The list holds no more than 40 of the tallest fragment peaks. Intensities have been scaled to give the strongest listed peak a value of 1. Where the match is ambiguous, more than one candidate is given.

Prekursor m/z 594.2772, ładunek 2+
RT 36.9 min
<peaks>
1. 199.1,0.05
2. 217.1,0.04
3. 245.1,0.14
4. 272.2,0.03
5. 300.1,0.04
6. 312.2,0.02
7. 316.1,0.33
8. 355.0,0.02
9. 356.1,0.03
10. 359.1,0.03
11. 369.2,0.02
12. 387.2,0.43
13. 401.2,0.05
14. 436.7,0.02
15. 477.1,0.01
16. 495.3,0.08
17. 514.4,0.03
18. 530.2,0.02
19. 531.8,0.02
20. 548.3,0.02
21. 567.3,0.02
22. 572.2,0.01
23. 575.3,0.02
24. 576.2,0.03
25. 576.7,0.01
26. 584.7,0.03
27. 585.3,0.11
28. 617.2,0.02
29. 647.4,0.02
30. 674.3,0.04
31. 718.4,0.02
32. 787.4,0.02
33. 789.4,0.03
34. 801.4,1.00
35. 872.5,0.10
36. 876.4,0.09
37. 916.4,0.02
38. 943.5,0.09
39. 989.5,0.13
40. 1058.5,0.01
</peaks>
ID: DEAAPEGTLER (probable)
Modified residues: none
Formula: C48H78N14O21
Share of listed intensity explained: 70%
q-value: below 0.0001
Order taken from the database: D1-E2, P5-E6, G7-R11
Marked peaks:
217.1,a2
245.1,b2
316.1,b3
359.1,a4
369.2,b4-18
387.2,b4
401.2,y7(2+)
436.7,y8(2+)
575.3,y5
801.4,y7
872.5,y8
943.5,y9

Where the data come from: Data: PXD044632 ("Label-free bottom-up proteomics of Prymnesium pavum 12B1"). The sample was prepared from Prymnesium parvum. The sample: strain: 12B1; material: lyophilized cell pellet; extract: tryptic peptides (urea/SDS lysate). The proteins had been digested by trypsin. The peptide ions were fragmented by CID; the mass spectrometer was Orbitrap Fusion. MS2 resolution: low (0.5 m/z tolerance).